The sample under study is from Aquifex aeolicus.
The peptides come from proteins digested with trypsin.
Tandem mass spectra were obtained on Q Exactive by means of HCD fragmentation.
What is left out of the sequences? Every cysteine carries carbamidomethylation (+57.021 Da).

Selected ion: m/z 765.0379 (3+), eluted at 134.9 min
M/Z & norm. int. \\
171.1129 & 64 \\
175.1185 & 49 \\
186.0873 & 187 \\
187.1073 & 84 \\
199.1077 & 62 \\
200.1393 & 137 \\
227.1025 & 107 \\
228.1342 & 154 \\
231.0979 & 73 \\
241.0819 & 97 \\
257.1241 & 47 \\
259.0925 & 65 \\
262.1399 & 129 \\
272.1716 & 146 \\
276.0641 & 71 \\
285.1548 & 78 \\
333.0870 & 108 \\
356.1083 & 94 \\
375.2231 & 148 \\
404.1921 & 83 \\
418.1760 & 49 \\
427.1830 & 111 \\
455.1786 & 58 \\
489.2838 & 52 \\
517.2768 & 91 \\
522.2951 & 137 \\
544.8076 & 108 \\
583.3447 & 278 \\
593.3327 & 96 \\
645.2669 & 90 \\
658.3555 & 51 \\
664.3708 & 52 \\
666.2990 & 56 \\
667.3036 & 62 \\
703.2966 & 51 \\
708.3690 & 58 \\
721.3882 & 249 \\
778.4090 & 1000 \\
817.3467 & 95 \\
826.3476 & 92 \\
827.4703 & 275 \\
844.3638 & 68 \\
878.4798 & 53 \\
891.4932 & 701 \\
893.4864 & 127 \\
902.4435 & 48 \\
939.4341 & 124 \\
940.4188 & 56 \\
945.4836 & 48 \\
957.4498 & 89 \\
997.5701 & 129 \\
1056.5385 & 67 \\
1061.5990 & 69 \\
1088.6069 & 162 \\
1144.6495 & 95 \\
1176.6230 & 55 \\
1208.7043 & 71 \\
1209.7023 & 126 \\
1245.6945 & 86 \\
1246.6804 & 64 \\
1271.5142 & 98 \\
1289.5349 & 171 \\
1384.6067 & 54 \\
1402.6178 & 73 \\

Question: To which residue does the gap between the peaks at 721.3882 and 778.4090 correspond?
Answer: Taking the difference yields 57.0208, in agreement with glycine (G), residue mass 57.0215.

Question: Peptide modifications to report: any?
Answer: The answer is no.

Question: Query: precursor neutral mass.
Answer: It comes to 2292.092 Da, via (m/z − 1.00728) × 3.

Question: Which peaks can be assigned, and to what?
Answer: 171.1129 (int. GI), 228.1342 (int. LGG), 231.0979 (a2), 241.0819 (b2-H2O), 257.1241 (int. GGAA), 259.0925 (b2), 262.1399 (y2), 276.0641 (int. CD), 333.0870 (int. CDG), 356.1083 (b3-H2O), 375.2231 (y3), 455.1786 (b4-H2O), 522.2951 (y4), 593.3327 (y5), 645.2669 (b11++), 664.3708 (y6), 721.3882 (y7), 778.4090 (y8), 826.3476 (b7-H2O), 844.3638 (b7), 891.4932 (y9), 902.4435 (y17-NH3++), 939.4341 (b8-H2O), 940.4188 (b8-NH3), 957.4498 (b8), 1061.5990 (y11), 1176.6230 (y12), 1271.5142 (b11-H2O), 1289.5349 (b11), 1384.6067 (b12-H2O), 1402.6178 (b12)

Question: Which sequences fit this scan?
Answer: EEDVNKEICDGILGGAAFLDK (0.99)
Probable second peptide in the scan: ANVTFGLPFPPEIK (2+), giving 186.0873 (b2), 285.1548 (b3), 583.3447 (y5), 827.4703 (y7), 997.5701 (y9), 1245.6945 (y11)